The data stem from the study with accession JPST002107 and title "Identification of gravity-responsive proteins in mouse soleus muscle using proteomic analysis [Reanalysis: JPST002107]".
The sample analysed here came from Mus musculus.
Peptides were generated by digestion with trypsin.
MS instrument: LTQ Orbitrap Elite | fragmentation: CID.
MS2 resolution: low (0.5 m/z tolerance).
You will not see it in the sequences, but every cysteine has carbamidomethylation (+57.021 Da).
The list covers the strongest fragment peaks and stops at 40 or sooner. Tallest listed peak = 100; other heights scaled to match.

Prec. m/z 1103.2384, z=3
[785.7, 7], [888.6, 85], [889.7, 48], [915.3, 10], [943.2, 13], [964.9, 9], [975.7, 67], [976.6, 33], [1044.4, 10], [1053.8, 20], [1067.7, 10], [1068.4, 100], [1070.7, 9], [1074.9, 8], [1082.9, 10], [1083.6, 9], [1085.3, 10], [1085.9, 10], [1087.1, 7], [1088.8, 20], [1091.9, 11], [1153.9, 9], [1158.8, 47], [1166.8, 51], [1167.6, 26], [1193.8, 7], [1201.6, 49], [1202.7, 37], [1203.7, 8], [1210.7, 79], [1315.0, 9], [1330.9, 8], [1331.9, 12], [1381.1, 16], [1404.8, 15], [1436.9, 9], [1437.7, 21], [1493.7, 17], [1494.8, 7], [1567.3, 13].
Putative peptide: QAGVATKGPN[Deamidated]EYIQEIEFENLSPGSVIIFR, 30%; Q[Deamidated]AGVATKGPNEYIQEIEFENLSPGSVIIFR, 20%; QAGVATKGPNEYIQEIEFENLSPGSVIIFR selected as M+1, 20%; QAGVATKGPNEYIQ[Deamidated]EIEFENLSPGSVIIFR, 15%
Annotation, taking the likeliest candidate: 888.6 = y8 | 1210.7 = b22 2+ | 975.7 = y9 | 1201.6 = b22-H2O 2+ | 889.7 = y8 isotope | 976.6 = y9 isotope | 1437.7 = b27 2+ | 1088.8 = y10 | 1053.8 = b19 2+ | 1493.7 = b28 2+ | 1381.1 = b26 2+ | 1567.3 = b29 2+ | 1331.9 = y12 | 1070.7 = y10-H2O | 1330.9 = b13 | 785.7 = b15-H2O 2+